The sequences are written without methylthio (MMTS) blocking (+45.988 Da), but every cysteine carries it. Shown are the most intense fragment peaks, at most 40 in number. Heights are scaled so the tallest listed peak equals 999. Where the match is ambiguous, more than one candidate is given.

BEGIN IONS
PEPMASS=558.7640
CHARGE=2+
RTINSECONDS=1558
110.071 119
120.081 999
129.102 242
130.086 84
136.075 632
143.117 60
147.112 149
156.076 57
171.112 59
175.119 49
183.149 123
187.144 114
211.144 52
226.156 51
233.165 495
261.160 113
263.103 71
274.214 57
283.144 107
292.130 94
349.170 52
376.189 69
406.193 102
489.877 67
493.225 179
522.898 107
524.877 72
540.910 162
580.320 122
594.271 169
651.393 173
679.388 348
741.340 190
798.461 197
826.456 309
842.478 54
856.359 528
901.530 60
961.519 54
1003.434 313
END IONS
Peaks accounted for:
  120.081 Imm-F
  129.102 y1-H2O
  130.086 y1-NH3
  147.112 y1
  233.165 a2
  261.160 b2
  263.103 int. FD
  349.170 y3
  376.189 b3
  406.193 y4
  493.225 y5
  594.271 y6
  741.340 y7
  856.359 y8
  1003.434 y9
Possible identities: {"IFDFTSGSDK": "99%"}
Modifications: none
Formula: C50H73N11O18
Calculated mass: 1115.5135 Da
Mass error: -0.1 ppm
Share of listed intensity explained: 53%
Backbone bonds with an ion: 8 of 9
Neutral mass: 1115.513 Da

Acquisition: Digestion protease: trypsin. The fragmentation method was HCD, and the measurements were made on Orbitrap Exploris 480.